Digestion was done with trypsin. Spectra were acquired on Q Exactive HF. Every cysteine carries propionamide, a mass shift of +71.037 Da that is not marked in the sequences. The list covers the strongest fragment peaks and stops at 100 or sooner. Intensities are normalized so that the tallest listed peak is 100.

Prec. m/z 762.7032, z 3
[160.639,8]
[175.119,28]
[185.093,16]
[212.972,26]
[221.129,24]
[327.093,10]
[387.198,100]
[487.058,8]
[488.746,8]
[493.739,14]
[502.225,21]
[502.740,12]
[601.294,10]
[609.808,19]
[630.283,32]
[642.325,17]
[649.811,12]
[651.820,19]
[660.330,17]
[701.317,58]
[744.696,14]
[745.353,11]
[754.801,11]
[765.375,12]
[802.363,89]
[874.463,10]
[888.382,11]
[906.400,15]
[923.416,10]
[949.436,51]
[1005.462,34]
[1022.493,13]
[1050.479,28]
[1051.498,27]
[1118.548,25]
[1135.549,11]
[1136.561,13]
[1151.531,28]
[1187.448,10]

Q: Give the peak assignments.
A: y(1) = 175.119; y(3) = 387.198; y(4) = 502.225; b(10)-H2O++ = 502.740; b(12)-H2O++ = 609.808; y(5) = 630.283; b(13)-H2O++ = 660.330; y(6) = 701.317; y(7) = 802.363; b(9)-NH3 = 906.400; b(9) = 923.416; y(8) = 949.436; b(10)-NH3 = 1005.462; b(10) = 1022.493; y(9) = 1050.479; b(11)-NH3 = 1118.548; y(10) = 1151.531

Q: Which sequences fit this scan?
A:
- QEEGLHAGTVLTTFTAQDPDR, probability 0.99